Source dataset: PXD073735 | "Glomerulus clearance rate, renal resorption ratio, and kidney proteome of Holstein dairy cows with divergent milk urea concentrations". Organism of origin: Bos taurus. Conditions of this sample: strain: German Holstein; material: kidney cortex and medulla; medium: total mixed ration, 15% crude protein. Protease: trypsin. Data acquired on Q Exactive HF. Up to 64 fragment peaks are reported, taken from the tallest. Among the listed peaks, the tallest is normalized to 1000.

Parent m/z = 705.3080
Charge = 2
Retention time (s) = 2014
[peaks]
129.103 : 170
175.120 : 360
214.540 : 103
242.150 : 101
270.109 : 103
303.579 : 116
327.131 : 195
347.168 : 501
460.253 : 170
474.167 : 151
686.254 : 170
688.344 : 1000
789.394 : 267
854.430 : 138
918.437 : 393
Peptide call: EGTGM[Oxidation]ETPMIGDR [very strong, 99%]
Modified residues: oxidation on M5; Molecular formula: C55H92N16O23S2; Explained intensity: 80%; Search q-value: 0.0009; Organism: Bos taurus; Observed mass: 1408.601 Da; Order taken from the database: E1-M5, P8-M9, G11-D12
Peak labels: y1 = 175.120 | y3 = 347.168 | y4 = 460.253 | y6 = 688.344 | y7 = 789.394 | y8 = 918.437 | b3-H2O = 270.109 | b4-H2O = 327.131 | b5-H2O = 474.167